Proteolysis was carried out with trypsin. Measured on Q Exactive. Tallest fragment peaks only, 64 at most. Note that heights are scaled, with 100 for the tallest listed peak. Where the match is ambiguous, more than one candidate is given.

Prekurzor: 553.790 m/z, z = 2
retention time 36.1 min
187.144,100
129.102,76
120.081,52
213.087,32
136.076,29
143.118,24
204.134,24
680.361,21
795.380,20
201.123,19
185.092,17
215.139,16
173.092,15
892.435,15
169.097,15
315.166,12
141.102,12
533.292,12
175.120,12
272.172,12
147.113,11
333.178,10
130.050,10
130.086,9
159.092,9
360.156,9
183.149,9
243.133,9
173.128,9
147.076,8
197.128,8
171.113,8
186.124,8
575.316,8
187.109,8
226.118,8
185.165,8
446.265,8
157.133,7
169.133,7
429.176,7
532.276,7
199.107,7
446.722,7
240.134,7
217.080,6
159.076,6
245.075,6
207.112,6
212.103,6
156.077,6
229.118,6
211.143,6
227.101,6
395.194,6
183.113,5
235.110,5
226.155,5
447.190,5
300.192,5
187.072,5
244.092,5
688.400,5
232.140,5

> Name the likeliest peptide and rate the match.
TLPDFSLEGK (99%)

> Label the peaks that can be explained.
y1 = 147.113, y2 = 204.134, y3 = 333.178, y4 = 446.265, y5 = 533.292, y6 = 680.361, y7 = 795.380, y8 = 892.435, y8++ = 446.722, b2 = 215.139, y1-H2O = 129.102, y1-NH3 = 130.086, y2-H2O = 186.124, y2-NH3 = 187.109, y3-H2O = 315.166, b2-H2O = 197.128, a2 = 187.144, internal PDF = 360.156, internal PDFS = 447.190, immonium F = 120.081

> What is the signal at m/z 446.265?
m/z: 446.265 | Ion: y4 | Description: the last 4 residues (LEGK), charge 1+

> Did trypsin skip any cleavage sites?
No missed cleavages.